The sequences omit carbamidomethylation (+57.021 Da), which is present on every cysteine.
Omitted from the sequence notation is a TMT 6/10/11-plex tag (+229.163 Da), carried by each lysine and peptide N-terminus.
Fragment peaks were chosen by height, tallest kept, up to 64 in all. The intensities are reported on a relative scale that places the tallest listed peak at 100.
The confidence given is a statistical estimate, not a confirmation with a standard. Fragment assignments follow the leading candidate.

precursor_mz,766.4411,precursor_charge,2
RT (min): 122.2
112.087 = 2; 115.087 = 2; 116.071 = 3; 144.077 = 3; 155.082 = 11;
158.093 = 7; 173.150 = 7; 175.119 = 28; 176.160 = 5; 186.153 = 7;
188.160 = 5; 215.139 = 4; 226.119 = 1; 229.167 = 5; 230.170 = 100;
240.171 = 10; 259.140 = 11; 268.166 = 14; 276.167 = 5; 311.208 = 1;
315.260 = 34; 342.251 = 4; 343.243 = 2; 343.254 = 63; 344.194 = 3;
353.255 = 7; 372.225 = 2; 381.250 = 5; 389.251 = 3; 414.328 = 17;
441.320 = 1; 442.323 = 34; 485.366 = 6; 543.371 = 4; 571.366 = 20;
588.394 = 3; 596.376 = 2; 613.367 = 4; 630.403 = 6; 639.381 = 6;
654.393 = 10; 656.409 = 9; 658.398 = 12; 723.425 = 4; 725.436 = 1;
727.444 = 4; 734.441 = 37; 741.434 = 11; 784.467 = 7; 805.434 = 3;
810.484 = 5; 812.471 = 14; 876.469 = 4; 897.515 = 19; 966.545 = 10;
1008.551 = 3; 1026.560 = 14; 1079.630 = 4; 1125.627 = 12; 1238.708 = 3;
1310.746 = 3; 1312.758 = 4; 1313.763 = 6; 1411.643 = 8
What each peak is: y1 (175.119), y2 (276.167), y3 (389.251), y6 (656.409), y7 (727.444), b1 (343.254), b2 (442.323), b3 (571.366), b4 (658.398), b5 (805.434), b6 (876.469), y1-NH3 (158.093), y2-NH3 (259.140), y3-NH3 (372.225), y6-NH3 (639.381), y8-CH4SO (810.484), y9-CH4SO (897.515), y10-CH4SO (1026.560), b5-CH4SO (741.434), b6-CH4SO (812.471), b8-CH4SO (966.545), b9-CH4SO (1079.630), b9-H2O (1125.627), b10-H2O (1238.708), a1 (315.260), a2 (414.328), a3 (543.371), a4 (630.403), parent-CH4SO++ (734.441), PG internal (155.082), IT internal (215.139), APG internal (226.119), PGI internal (268.166), PGII internal (381.250), R-NH3 immonium (112.087), whole tag (230.170)
Candidates:
1. LVESM[+15.9949]APGIITR (firm)
Formula: C64[13C]4H119N16[15N]O20S | Precursor error: +2.2 ppm | Matched intensity: 81% | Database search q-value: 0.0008 | Source protein: ATP synthase subunit alpha, chloroplastic (atpA, Q4G397) | Position in protein: 129-140 | Protein's organism: Emiliania huxleyi | Precursor neutral mass: 1530.868 Da | Residues the ladder does not order: P7-I9

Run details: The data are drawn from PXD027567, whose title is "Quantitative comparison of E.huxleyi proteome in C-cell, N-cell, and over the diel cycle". Taxonomy: Emiliania huxleyi. Proteins were cut into peptides with trypsin. Fragmentation: HCD; instrument: Q Exactive HF.